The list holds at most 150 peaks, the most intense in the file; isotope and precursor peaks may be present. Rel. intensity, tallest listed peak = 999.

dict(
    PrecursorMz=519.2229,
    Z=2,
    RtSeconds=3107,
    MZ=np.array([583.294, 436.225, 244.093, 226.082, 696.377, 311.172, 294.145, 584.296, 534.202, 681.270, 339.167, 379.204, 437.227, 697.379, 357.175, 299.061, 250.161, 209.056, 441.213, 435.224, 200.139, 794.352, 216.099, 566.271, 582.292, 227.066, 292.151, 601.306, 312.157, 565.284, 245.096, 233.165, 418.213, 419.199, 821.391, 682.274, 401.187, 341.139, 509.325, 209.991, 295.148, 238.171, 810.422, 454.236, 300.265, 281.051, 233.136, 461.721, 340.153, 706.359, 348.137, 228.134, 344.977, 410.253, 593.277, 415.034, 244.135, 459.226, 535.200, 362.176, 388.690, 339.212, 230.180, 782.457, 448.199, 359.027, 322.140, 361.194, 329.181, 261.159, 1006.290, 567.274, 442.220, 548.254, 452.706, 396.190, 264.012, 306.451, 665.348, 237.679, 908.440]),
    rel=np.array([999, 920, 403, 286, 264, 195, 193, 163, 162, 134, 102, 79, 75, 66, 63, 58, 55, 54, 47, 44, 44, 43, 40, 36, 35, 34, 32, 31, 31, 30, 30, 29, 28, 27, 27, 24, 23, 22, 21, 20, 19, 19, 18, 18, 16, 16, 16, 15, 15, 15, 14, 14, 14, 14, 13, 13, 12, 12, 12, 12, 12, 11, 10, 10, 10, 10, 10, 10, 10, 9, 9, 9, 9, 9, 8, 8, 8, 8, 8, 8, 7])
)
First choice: ENIFGES[+79.9663]R[+6.0201] (0.99)
Mods: phosphorylation on S7 and a heavy SILAC label on R8; Elemental formula: C34[13C]6H63N12O18P; Calculated monoisotopic mass: 1036.4322 Da; Error: -0.9 ppm; Intensity explained: 76%; Backbone bonds with an ion: 4 of 7; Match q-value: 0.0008; Residues the ladder does not order: E1-N2, G5-E6, S7-R8
Annotated peaks:
200.14,internal NI-CO
216.10,a2
226.08,b2-H2O
227.07,b2-NH3
228.13,internal NI
233.17,internal IF-CO
244.09,b2
245.10,b2+i
250.16,y2-H3PO4
261.16,internal IF
292.15,y5-H3PO4²⁺
329.18,a3
339.17,b3-H2O
340.15,b3-NH3
341.14,y5²⁺
348.14,y2
357.18,b3
379.20,y3-H3PO4
436.23,y4-H3PO4
437.23,y4-H3PO4+i
534.20,y4
583.29,y5-H3PO4
584.30,y5-H3PO4+i
681.27,y5
682.27,y5+i
696.38,y6-H3PO4
697.38,y6-H3PO4+i
794.35,y6
810.42,y7-H3PO4

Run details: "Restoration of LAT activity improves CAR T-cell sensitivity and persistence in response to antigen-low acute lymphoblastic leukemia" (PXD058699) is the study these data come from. The material is from Homo sapiens. The sample: strain: Jurkat (CD22BBz CAR clone) co-incubated with NALM6; material: cells; time: 15 min co-incubation; extract: phosphopeptides (TiO2 and Fe-NTA enrichment); fraction: high pH fraction 5. The protease used was trypsin. The mass spectrometer used was Q Exactive HF-X, with HCD as the fragmentation method.